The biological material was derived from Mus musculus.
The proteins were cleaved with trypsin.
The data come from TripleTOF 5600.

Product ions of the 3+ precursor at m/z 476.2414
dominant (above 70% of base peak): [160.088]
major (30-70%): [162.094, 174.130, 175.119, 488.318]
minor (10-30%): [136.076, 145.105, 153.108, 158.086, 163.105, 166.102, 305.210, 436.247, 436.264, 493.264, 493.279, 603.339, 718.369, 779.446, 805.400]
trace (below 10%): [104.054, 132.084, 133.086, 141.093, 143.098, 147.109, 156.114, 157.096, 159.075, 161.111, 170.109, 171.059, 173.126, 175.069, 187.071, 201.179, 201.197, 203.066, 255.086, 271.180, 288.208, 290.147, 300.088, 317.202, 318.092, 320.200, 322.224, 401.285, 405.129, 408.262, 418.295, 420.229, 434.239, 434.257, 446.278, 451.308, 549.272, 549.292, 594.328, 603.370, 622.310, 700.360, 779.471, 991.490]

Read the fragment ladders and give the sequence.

The precursor, m/z 476.2414 with charge state 3+, has neutral mass 1425.702 Da.

In the y series, reading runs from the C-terminus and begins at water plus a proton (19.018):
y1 175.119: +156.101 = R
y2 288.208: +113.089 = L/I
y3 401.285: +113.077 = L/I
y4 488.318: +87.033 = S
y5 603.339: +115.021 = D
y6 718.369: +115.030 = D
y7 805.400: +87.031 = S
From: last y ion; to: whole peptide (MH+); difference: 621.31 = perhaps M + W, after taking off the terminal +304.21 (order unknown)

Take a proton (1.007) as the start and read the b series from the N-terminus:
b1 436.247: +435.240 = M with the terminal +304.21
b2 493.279: +57.032 = G
b3 622.310: +129.031 = E

The peptide in the match is [iTRAQ8plex]-MGESDDSILR, at 1425.708 Da by calculation. The steps do not tell L from I, so the letters chosen there are not shown by the ladders.

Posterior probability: 0.99
Matched peaks: 175.119 (y1), 288.208 (y2), 401.285 (y3), 488.318 (y4), 603.339 (y5), 718.369 (y6), 805.400 (y7), 436.247 (b1), 493.279 (b2), 622.310 (b3), 271.180 (y2-NH3), 700.360 (y6-H2O), 408.262 (a1), 594.328 (a3), 318.092 (internal-SDD), 104.054 (M immonium), 305.210 (cleaved tag)